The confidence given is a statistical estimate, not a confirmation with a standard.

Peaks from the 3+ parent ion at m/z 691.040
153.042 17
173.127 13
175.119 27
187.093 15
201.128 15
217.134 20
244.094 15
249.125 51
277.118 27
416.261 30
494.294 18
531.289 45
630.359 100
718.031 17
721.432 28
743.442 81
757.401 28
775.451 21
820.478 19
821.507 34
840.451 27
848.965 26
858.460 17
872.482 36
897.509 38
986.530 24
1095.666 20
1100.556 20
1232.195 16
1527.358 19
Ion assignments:
175.119,y1
416.261,y3
531.289,y4
630.359,y5
743.442,y6
872.482,y7
986.530,y8
1100.556,y9
757.401,b7
858.460,b8
840.451,b8-H2O
244.094,int. NE
Ranking:
1. SAIKELDTLNNEIVDLQR (almost certain)
Modifications: none
Formula: C88H151N25O32
Intensity explained: 52%
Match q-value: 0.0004
Source protein: Epidermal growth factor receptor substrate 15 (Eps15, P42567)
Termini: one end was not made by the enzyme

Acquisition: The material is from Mus musculus. Proteins were digested with trypsin. Fragmentation was carried out by HCD, with Orbitrap Exploris 480 as the instrument.